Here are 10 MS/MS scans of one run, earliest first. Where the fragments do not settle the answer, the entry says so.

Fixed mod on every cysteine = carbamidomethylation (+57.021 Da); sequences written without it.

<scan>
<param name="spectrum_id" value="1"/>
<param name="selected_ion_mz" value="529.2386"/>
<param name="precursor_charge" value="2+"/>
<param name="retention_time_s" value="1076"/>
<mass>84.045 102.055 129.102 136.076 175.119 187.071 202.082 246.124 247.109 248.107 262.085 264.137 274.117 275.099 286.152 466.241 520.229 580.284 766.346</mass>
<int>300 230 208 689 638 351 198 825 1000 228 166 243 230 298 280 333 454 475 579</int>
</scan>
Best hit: QYGENYQR
Assignment confidence: 98%
Mods: none
Calculated monoisotopic mass: 1056.4625 Da
Cleavages seen: 4 of 7
Neutral mass: 1056.463 Da
Interpreted peaks:
- imm. E-18, 84.045
- imm. E, 102.055
- imm. Y, 136.076
- y1, 175.119
- int(GE), 187.071
- a2, 264.137
- b2-18, 274.117
- b2-17, 275.099
- y2-17, 286.152
- y3, 466.241
- parent-18^2, 520.229
- y4, 580.284
- y6, 766.346

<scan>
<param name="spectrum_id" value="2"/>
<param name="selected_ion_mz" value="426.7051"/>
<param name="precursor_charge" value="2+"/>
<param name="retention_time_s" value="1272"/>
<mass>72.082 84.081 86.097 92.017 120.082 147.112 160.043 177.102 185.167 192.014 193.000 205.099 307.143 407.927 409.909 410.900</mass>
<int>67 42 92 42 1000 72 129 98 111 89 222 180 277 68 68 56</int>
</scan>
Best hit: FGANGVCK
Assignment confidence: 90%
Mods: only the fixed ones
Calculated monoisotopic mass: 851.3960 Da
Cleavages seen: 3 of 7
Neutral mass: 851.396 Da
Interpreted peaks:
- imm. V, 72.082
- imm. K-17, 84.081
- imm. F, 120.082
- y1, 147.112
- a2, 177.102
- b2, 205.099
- y2, 307.143

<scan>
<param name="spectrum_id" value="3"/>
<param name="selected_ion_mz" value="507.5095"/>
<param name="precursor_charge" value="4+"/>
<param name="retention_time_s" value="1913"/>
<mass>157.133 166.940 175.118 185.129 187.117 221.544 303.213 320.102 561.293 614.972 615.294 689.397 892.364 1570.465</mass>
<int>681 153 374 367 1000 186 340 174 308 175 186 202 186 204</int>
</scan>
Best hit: ALEERPAQEEGQKEEKR
Assignment confidence: 90%
Mods: none
Calculated monoisotopic mass: 2026.0079 Da
Cleavages seen: 5 of 16
Neutral mass: 2026.009 Da
Interpreted peaks:
- a2, 157.133
- y1, 175.118
- b2, 185.129
- y2, 303.213
- y4, 561.293
- y15^3, 614.972
- y5, 689.397

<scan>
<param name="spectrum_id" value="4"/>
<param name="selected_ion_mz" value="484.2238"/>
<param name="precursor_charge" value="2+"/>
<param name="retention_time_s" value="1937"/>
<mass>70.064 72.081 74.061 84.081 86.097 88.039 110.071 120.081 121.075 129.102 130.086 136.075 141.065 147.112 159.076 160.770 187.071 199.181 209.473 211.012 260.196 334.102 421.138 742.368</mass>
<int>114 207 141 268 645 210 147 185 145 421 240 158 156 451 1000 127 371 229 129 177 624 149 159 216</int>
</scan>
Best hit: DATSSMDIK
Assignment confidence: 90%
Mods: none
Calculated monoisotopic mass: 966.4328 Da
Cleavages seen: 3 of 8
Neutral mass: 966.433 Da
Interpreted peaks:
- imm. T, 74.061
- imm. K-17, 84.081
- imm. L/I, 86.097
- a1, 88.039
- y1-18, 129.102
- y1-17, 130.086
- y1, 147.112
- a2, 159.076
- b2, 187.071
- y2, 260.196
- int(SSMD), 421.138

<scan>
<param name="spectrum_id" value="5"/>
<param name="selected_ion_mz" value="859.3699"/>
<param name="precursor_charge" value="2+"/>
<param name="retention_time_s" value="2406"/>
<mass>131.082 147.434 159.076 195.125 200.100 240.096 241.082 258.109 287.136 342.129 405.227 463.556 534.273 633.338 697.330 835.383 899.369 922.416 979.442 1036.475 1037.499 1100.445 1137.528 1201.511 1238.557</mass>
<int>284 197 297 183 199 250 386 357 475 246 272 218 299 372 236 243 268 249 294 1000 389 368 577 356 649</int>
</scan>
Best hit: SAQETTGGSSDVEFM[+15.9949]R
Assignment confidence: 90%
Mods: oxidation on M15
Calculated monoisotopic mass: 1716.7261 Da
Cleavages seen: 4 of 15
Neutral mass: 1716.725 Da
Interpreted peaks:
- a2, 131.082
- b2, 159.076
- b3, 287.136
- y3-64, 405.227
- y5-64, 633.338
- y5, 697.330
- y9-64, 979.442
- y10-64, 1036.475
- y11, 1201.511
- y12-64, 1238.557

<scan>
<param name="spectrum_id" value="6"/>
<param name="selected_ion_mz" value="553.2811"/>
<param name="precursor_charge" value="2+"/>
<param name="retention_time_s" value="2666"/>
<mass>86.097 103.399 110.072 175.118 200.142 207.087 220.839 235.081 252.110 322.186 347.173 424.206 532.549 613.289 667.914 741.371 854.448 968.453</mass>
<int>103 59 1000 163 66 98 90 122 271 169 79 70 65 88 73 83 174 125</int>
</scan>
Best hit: HNIQYFGAR
Assignment confidence: 90%
Mods: none
Calculated monoisotopic mass: 1104.5465 Da
Cleavages seen: 3 of 8
Neutral mass: 1104.548 Da
Interpreted peaks:
- imm. L/I, 86.097
- imm. H, 110.072
- y1, 175.118
- b2-17, 235.081
- b2, 252.110
- y6, 741.371
- y7, 854.448

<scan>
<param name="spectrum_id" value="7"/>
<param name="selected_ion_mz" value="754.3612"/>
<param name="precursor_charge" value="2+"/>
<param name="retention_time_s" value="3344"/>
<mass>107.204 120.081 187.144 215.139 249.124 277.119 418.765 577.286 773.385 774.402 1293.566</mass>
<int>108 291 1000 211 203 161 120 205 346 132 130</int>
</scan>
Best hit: TIFEDEPVSEDVK
Assignment confidence: 60%
Other possibilities: none of these 40%
Neutral mass: 1506.708 Da
Interpreted peaks:
- imm. F, 120.081
- a2, 187.144
- b2, 215.139
- int(FE-28), 249.124
- int(FE), 277.119
- y5, 577.286
- y11, 1293.566

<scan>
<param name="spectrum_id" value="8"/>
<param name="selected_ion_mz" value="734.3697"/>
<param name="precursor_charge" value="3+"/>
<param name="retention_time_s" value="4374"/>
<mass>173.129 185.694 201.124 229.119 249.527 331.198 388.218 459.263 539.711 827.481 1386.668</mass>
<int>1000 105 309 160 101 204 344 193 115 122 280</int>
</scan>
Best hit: SIIDASDIDEAEDRVIAGPSK
Assignment confidence: 90%
Mods: none
Calculated monoisotopic mass: 2200.0859 Da
Cleavages seen: 5 of 20
Neutral mass: 2200.087 Da
Interpreted peaks:
- a2, 173.129
- b2, 201.124
- int(ID), 229.119
- y3, 331.198
- y4, 388.218
- y5, 459.263
- y13, 1386.668

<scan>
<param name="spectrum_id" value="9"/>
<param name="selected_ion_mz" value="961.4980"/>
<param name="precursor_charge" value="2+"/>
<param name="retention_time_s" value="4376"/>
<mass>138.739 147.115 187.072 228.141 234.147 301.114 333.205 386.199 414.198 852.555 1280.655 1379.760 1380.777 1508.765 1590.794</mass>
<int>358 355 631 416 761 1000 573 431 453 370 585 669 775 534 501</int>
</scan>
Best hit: GENLEVTEAIRDYVVSK
Assignment confidence: 90%
Mods: none
Calculated monoisotopic mass: 1920.9793 Da
Cleavages seen: 6 of 16
Neutral mass: 1920.981 Da
Interpreted peaks:
- y1, 147.115
- b2, 187.072
- y2, 234.147
- b3, 301.114
- b4, 414.198
- y12, 1379.760

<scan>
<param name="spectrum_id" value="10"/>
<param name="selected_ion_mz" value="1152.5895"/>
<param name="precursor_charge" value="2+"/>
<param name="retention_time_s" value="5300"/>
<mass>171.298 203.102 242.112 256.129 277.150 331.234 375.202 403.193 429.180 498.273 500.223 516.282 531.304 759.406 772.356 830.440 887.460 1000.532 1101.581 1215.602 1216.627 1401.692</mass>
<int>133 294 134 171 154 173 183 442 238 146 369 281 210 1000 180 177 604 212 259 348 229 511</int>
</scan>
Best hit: TTGQPTGFIWNTIGAPMAEAIK
Assignment confidence: 90%
Mods: none
Calculated monoisotopic mass: 2303.1620 Da
Cleavages seen: 9 of 21
Neutral mass: 2303.164 Da
Interpreted peaks:
- b2, 203.102
- b3-18, 242.112
- int(PTG), 256.129
- y3, 331.234
- int(PTGF), 403.193
- int(PMAE), 429.180
- int(PTGFI), 516.282
- y5, 531.304
- y7, 759.406
- b8-18, 772.356
- y8, 830.440
- y9, 887.460
- y10, 1000.532
- y11, 1101.581
- y13, 1401.692

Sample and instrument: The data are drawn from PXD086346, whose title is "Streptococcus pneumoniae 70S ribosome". The sample was obtained from Streptococcus pneumoniae TIGR4. Experimental condition: strain: TIGR4; material: purified 70S ribosome; extract: in-gel trypsin digest, three gel slices. Proteolysis was carried out with trypsin. Acquisition instrument: Q Exactive HF.